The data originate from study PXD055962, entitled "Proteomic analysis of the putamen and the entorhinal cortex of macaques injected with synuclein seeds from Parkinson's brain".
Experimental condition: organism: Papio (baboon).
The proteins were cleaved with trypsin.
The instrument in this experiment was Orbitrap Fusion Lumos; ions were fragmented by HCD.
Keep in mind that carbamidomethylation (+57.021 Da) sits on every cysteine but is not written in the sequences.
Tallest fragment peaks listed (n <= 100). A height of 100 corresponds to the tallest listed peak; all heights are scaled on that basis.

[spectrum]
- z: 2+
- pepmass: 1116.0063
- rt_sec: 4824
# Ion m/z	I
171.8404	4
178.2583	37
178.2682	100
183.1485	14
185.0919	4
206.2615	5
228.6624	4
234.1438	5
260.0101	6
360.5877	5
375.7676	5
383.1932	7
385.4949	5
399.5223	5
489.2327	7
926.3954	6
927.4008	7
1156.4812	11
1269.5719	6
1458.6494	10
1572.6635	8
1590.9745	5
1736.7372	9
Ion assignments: y2 at 234.1438, y8 at 926.3954, y10 at 1156.4812, y11 at 1269.5719, y14 at 1572.6635, b4 at 383.1932, y8 isotope at 927.4008
Sequence: LGDPIYDSTITESMDDMLSK
Reliability: 90%
Theoretical neutral mass: 2230.0021 Da
Precursor error: -1.8 ppm
Share of listed intensity explained: 18%
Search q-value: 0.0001
Protein: Glutathione hydrolase (GGT7, A0A096NUR6)
Residues: 422-441